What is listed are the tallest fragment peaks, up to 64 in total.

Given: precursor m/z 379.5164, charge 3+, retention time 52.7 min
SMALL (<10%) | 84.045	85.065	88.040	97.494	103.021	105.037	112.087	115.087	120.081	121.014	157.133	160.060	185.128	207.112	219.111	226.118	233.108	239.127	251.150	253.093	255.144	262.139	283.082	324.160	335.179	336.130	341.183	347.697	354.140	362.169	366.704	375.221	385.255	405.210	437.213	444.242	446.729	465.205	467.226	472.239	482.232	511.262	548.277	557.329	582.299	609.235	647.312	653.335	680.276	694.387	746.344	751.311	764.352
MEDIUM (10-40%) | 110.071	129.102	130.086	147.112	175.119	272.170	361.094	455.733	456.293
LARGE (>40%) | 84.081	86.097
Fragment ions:
  147.112 y1 +K
  262.139 y2 +D
  375.221 y3 +I
  482.232 b4
  129.102 y1-H2O
  130.086 y1-NH3
  444.242 y4-H3PO4
  557.329 y5-H3PO4
  694.387 y6-H3PO4
  347.697 y6-H3PO4++
  405.210 y7-H3PO4++
  455.733 y8-H3PO4++
  465.205 b4-NH3
  233.108 b4-NH3++
  446.729 b8-H3PO4++
  336.130 internal TDH-H2O
  354.140 internal TDH
  467.226 internal TDHL
  84.081 Imm-K-NH3
  86.097 Imm-L/I
  88.040 Imm-D
  110.071 Imm-H
Putative peptide: KTDHLS(+79.97)IDK
Chance of being right: 0.99
Not ruled out: none close
Precursor error: -0.1 ppm; Precursor neutral mass: 1135.527 Da; Stretches of unproven order: K1-H4, L5-S6

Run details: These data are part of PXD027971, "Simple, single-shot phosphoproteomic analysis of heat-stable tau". The study's record names Macaca mulatta and Rattus norvegicus. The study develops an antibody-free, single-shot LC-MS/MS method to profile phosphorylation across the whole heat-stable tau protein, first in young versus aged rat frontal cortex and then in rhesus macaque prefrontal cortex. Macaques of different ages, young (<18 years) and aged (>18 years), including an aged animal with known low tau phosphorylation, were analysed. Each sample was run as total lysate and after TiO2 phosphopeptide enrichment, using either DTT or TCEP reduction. The sample: material: dorsolateral prefrontal cortex; time: 25.3 years of age; age group: aged; extract: heat-stable fraction, TiO2 phosphopeptide enrichment. The sample was digested using trypsin. Data acquired on Q Exactive.